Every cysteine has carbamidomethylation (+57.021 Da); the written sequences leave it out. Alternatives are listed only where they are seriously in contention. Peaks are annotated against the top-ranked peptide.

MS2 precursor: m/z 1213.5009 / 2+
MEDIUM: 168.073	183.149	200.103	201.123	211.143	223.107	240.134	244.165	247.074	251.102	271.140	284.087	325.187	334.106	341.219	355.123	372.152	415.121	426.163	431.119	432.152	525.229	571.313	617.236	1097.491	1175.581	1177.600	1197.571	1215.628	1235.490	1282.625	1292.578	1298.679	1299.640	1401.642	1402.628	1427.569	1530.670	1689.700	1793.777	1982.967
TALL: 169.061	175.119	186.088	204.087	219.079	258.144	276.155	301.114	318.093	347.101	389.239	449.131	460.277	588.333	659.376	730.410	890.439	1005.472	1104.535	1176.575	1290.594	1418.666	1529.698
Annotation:
- y2, 276.155
- y3, 389.239
- y4, 460.277
- y5, 588.333
- y6, 659.376
- y7, 730.410
- y8, 890.439
- y9, 1005.472
- y10, 1104.535
- y11, 1175.581
- y12, 1290.594
- y13, 1418.666
- b2, 186.088
- b3, 301.114
- b4, 432.152
- y2-H2O, 258.144
- y5-NH3, 571.313
- y13-NH3, 1401.642
- y14-NH3, 1529.698
- b2-NH3, 169.061
- b3-NH3, 284.087
- b4-NH3, 415.121
- internal-AQ, 200.103
- internal-MS, 219.079
- internal-DM, 247.074
- internal-AAQ, 271.140
- internal-SDD, 318.093
- internal-DMS, 334.106
- internal-DCA, 347.101
- internal-QQD, 372.152
- internal-DMSD, 449.131
- y11 13C, 1176.575
Call: NADMSDDMQQDAVDCAAQALEK
Probability: 0.99
Calculated monoisotopic mass: 2424.9832 Da; Mass error: +1.7 ppm; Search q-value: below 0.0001; Precursor neutral mass: 2424.987 Da

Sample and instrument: Sample: Schistosoma mansoni. The sample: material: male head; time: adult, 45 days after mouse infection; sex: male. Protease for the digest: trypsin.